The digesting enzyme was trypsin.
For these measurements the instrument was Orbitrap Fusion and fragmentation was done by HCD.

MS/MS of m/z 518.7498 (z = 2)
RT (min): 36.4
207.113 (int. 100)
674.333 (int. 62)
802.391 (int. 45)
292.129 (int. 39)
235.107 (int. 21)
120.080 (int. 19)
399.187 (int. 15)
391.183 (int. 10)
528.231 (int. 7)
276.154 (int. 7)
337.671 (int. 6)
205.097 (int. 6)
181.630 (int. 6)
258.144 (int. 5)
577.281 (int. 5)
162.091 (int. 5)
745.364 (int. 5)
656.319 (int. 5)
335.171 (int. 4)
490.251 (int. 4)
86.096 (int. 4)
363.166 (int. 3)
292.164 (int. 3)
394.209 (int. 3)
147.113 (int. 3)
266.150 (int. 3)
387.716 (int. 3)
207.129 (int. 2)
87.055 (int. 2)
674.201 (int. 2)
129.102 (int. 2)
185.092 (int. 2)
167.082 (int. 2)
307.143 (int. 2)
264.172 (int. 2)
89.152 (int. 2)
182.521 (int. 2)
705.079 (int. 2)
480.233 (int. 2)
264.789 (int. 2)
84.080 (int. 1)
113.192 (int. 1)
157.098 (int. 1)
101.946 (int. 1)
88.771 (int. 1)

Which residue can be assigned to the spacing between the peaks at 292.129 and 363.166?
The gap is 71.037, which matches alanine (A), residue mass 71.037.

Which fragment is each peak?
207.113 [a_2+] | 674.333 [y_6+] | 802.391 [y_8+] | 292.129 [b_3+] | 235.107 [b_2+] | 120.080 [F immonium] | 399.187 [internal PSVD] | 391.183 [y_3+] | 528.231 [internal PSVDE] | 276.154 [y_2+] | 337.671 [y_6++] | 205.097 [internal FG] | 258.144 [y_2-H2O+] | 577.281 [y_5+] | 745.364 [y_7+] | 656.319 [y_6-H2O+] | 335.171 [a_4+] | 490.251 [y_4+] | 363.166 [b_4+] | 147.113 [y_1+] | 129.102 [y_1-H2O+] | 185.092 [internal PS] | 167.082 [internal PS-H2O] | 84.080 [K-NH3 immonium] | 157.098 [internal PS-CO]

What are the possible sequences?
SFGAPSVDEK
Confidence: confident, 99%

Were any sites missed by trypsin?
None were missed.

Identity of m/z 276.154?
m/z 276.154, ion y_2+, the last 2 residues (EK), charge 1+.